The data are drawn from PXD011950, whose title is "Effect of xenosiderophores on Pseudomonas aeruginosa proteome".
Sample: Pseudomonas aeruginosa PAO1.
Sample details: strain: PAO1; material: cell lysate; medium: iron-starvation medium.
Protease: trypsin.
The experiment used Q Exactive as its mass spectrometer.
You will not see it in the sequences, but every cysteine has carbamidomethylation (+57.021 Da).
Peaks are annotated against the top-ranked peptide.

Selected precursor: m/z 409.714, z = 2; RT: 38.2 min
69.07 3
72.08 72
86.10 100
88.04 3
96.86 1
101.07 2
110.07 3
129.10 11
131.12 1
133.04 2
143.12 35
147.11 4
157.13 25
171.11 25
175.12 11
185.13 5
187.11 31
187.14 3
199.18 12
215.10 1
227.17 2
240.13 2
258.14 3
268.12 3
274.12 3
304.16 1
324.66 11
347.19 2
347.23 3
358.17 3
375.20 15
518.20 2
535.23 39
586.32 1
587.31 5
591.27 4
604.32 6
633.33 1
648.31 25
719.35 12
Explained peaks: y1+ 175.12 | y2+ 304.16 | y3+ 375.20 | y4+ 535.23 | y4++ 268.12 | y5+ 648.31 | y5++ 324.66 | y6+ 719.35 | b2+ 171.11 | y3-NH3+ 358.17 | y4-NH3+ 518.20 | a2+ 143.12 | int(AI-CO) 157.13 | int(AI) 185.13 | int(IC) 274.12 | V immonium 72.08 | L/I immonium 86.10 | C(cam) immonium 133.04
Suggested sequence: VAICAER 0.99
Chemical formula: C33H59N11O11S
Monoisotopic mass: 817.4116 Da
Matched intensity: 79%
Protein: PvdL (pvdL, Q9I157)
Protein positions: 1181-1187
Precursor neutral mass: 817.413 Da
Order not fixed by the main ion series: none